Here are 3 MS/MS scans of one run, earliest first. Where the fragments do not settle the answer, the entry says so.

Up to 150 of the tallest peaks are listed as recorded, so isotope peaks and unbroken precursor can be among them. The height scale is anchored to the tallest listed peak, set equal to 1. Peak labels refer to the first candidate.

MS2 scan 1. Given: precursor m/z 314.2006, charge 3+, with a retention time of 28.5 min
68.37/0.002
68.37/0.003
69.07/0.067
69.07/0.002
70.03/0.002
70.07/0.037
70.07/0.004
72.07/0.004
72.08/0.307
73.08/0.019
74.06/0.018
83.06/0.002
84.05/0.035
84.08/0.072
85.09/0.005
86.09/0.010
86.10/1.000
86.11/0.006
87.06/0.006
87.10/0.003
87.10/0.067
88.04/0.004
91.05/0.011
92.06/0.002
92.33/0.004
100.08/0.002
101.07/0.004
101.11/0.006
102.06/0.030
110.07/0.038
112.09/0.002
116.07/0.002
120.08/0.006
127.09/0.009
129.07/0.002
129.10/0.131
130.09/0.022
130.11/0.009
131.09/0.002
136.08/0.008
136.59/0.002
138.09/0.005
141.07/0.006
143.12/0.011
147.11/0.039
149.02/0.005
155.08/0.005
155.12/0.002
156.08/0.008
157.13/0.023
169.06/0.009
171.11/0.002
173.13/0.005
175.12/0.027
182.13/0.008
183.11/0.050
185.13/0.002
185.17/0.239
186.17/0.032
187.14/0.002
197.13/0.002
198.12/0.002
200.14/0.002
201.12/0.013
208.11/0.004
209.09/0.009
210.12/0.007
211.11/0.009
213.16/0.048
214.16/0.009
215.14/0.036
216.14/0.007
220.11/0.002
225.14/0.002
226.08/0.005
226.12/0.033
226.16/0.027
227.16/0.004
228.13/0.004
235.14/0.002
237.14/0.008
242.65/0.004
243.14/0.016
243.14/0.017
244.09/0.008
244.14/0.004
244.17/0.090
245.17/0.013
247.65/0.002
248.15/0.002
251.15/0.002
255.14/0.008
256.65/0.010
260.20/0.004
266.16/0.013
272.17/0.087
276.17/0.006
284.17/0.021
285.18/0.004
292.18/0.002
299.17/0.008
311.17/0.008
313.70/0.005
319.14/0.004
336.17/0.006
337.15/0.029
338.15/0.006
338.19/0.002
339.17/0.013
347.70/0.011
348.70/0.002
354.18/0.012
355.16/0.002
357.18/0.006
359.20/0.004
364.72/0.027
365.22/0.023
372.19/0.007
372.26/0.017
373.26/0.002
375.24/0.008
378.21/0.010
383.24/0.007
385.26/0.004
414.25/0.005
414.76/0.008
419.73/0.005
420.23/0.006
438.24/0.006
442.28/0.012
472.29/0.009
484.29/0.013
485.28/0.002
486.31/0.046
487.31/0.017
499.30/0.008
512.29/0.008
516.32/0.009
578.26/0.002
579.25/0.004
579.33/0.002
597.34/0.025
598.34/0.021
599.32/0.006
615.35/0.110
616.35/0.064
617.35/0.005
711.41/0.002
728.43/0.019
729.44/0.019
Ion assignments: y1 +K at 147.11; y1++ at 74.06; y2 +P at 244.17; y3 +K at 372.26; y4 +N at 486.31; y5 +E at 615.35; y6 +I at 728.43; y6++ at 364.72; y7++ +V at 414.25; b2 +IV at 213.16; y1-H2O at 129.10; y1-NH3 at 130.09; y2-H2O at 226.16; y4-NH3++ at 235.14; y5-H2O at 597.34; y5-H2O++ at 299.17; y6-NH3 at 711.41; a2 at 185.17; int IE-CO at 215.14; int EN-H2O at 226.08; int IE at 243.14; int NK at 243.14; int EN at 244.09; int IEN-H2O at 339.17; int ENK-H2O at 354.18; int IEN at 357.18; int ENK at 372.19; imm. P at 70.07; imm. V at 72.08; imm. E-H2O at 84.05; imm. K-NH3 at 84.08; imm. L/I at 86.10; imm. N at 87.06; imm. K at 101.11; imm. E at 102.06; imm. V isotope at 73.08; imm. K-NH3 isotope at 85.09; y1-H2O isotope at 130.11; y1-NH3 isotope at 131.09; a2 isotope at 186.17; b2 isotope at 214.16; int IE-CO isotope at 216.14; y2-H2O isotope at 227.16; int IE isotope at 244.14; y2 isotope at 245.17; y6++ isotope at 365.22; y3 isotope at 373.26; y4 isotope at 487.31; y5 isotope at 616.35
Plausible peptides:
* IVIENKPK [99%]
Precursor error: +4.9 ppm; Intensity explained: 74%; Source protein: DNA topoisomerase 2-alpha (Top2a, Q01320); Organism: Mus musculus; Measured neutral mass: 939.580 Da

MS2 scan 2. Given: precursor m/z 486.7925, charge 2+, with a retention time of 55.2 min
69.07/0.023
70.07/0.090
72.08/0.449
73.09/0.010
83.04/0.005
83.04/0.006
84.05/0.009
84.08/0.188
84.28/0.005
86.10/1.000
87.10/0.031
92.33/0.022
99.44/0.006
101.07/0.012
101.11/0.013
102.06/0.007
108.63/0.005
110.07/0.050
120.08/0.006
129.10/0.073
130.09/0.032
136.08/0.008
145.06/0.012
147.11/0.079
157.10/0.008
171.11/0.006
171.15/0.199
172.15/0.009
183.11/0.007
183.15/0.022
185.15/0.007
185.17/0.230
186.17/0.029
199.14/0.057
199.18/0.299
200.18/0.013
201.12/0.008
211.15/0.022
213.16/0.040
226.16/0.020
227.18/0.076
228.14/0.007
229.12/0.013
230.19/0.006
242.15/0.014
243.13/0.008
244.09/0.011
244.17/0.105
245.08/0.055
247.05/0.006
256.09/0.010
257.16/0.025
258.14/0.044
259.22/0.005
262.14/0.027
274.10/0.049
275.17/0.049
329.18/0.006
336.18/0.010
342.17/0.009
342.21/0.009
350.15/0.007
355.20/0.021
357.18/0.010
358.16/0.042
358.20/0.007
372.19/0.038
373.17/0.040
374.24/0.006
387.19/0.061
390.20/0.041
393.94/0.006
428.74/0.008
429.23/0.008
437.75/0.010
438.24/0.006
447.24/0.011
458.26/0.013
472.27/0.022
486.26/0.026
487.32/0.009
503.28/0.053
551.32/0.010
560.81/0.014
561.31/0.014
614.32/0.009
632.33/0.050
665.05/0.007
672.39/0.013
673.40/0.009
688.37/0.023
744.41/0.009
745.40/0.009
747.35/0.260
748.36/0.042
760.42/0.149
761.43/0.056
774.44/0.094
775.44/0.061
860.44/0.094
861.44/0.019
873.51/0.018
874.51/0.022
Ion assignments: y1 +K at 147.11; y2 +D at 262.14; y4 +GA at 390.20; y5 +L at 503.28; y7 +EK at 760.42; y8 +L at 873.51; b2 +VL at 213.16; b3 +E at 342.21; y1-H2O at 129.10; y1-NH3 at 130.09; y4-H2O at 372.19; y4-NH3 at 373.17; y8-NH3++ at 428.74; a2 at 185.17; int LG at 171.11; int LGA at 242.15; int LE at 243.13; int GAD at 244.09; int EK at 258.14; int LGAD at 357.18; imm. V at 72.08; imm. E-H2O at 84.05; imm. K-NH3 at 84.08; imm. L/I at 86.10; imm. K at 101.11; imm. E at 102.06; imm. V isotope at 73.09; imm. L/I isotope at 87.10; a2 isotope at 186.17; y7 isotope at 761.43
Plausible peptides:
* VLEKLGADK [90%]
Precursor error: +5.4 ppm; Intensity explained: 54%; Source protein: Cell migration-inducing and hyaluronan-binding protein (Cemip, Q8BI06); Organism: Mus musculus; Measured neutral mass: 971.570 Da

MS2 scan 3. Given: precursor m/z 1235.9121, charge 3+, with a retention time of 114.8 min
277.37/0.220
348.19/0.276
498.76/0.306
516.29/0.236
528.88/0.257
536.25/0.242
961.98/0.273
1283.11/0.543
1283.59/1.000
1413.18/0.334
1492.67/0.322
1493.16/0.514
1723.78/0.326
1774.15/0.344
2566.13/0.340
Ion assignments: y15 at 1723.78; y24++ at 1283.11; y28++ at 1492.67; b3 +TFV at 348.19
Plausible peptides:
* TFVFNIC[+57.0215]GAMPAC[+57.0215]GTVAGKPAYGC[+57.0215]EAETQIEDIK [60%]
* something else [40%]
Measured neutral mass: 3704.714 Da

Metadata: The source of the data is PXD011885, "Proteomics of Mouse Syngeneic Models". Source organism: Mus musculus. Sample conditions: strain: EL4; tumor type: T cell lymphoma; extract: membrane-enriched fraction. Proteolysis was carried out with trypsin. The instrument was Q Exactive, and the fragmentation method was HCD.